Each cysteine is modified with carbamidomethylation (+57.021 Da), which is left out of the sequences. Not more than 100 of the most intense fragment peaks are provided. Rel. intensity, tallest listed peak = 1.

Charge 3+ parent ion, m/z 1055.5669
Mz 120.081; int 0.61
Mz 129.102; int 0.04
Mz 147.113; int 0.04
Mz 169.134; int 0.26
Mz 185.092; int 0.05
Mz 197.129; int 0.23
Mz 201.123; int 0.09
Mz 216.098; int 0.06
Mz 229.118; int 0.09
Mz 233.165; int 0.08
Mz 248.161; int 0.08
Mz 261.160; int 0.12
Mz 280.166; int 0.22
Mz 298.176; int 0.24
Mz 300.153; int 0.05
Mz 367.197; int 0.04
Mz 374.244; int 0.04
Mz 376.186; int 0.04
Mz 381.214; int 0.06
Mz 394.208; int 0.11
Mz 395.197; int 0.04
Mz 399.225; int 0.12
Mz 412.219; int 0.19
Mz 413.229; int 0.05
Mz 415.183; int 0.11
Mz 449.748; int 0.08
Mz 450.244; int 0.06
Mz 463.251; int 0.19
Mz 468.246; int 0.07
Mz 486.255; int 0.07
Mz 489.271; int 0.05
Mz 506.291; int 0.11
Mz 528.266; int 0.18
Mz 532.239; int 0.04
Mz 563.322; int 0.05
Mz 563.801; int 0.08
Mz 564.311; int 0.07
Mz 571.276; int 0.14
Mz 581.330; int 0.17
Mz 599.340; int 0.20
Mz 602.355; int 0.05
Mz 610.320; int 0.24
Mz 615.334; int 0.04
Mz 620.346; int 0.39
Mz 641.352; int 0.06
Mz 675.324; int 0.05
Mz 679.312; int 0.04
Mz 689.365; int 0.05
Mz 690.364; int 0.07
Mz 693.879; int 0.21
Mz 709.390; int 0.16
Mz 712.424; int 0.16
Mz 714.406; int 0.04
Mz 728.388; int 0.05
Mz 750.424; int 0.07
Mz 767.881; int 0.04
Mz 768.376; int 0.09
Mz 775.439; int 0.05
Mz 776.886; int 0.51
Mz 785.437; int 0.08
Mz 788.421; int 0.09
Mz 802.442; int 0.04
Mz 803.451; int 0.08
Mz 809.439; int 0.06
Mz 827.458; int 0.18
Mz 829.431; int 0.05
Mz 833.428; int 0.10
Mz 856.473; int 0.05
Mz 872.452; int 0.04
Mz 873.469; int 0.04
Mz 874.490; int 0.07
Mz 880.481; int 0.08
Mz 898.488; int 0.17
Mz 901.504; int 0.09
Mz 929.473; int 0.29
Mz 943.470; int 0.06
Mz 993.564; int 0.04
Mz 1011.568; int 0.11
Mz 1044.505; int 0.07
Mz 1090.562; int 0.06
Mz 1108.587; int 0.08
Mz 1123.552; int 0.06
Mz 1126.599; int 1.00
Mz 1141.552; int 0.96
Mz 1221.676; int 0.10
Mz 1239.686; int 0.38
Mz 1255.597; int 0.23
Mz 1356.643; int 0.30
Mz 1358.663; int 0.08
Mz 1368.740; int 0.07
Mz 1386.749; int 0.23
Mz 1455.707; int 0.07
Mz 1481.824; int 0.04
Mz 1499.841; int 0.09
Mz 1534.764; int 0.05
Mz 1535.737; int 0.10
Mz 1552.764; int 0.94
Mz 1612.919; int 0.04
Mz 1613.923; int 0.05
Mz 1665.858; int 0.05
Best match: PSITSILDALDIFLLPVTNPDGYVFSQTK (almost certain, 99%)
Monoisotopic mass: 3163.6693 Da | Intensity explained: 80% | Bond coverage: 26 of 28 | Protein: Carboxypeptidase A2 (CPA2, P48052) | Order not fixed by the main ion series: P1-S2, S26-Q27
Fragment ions:
mz,ion
120.08,Imm-F
129.10,y1-H2O
147.11,y1
169.13,internal-PV-CO
185.09,b2
197.13,internal-PV
201.12,internal-SI
216.10,internal-TN
229.12,internal-LD
233.17,internal-IF-CO
248.16,y2
261.16,internal-IF
280.17,b3-H2O
298.18,b3
300.15,internal-LDA
374.24,internal-IFL
376.19,internal-DIF
381.21,b4-H2O
399.23,b4
412.22,internal-PVTN
415.18,internal-DALD
463.25,y4
468.25,b5-H2O
486.26,b5
489.27,internal-LDIF
532.24,internal-PDGYV
571.28,y10²⁺
581.33,b6-H2O
599.34,b6
610.32,y5
679.31,internal-PDGYVF
709.39,y6
712.42,b7
767.88,y14-H2O²⁺
768.38,y14-NH3²⁺
776.89,y14²⁺
809.44,b8-H2O
827.46,b8
833.43,y15²⁺
872.45,y7
880.48,b9-H2O
898.49,b9
929.47,y8
993.56,b10-H2O
1011.57,b10
1044.51,y9
1108.59,b11-H2O
1123.55,y10-H2O
1126.60,b11
1141.55,y10
1221.68,b12-H2O
1239.69,b12
1255.60,y11
1356.64,y12
1368.74,b13-H2O
1386.75,b13
1455.71,y13
1481.82,b14-H2O
1499.84,b14
1534.76,y14-H2O
1535.74,y14-NH3
1552.76,y14
1612.92,b15
1613.92,b15+i
1665.86,y15

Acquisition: The sample originates from Homo sapiens. For these spectra the fragmentation method was HCD.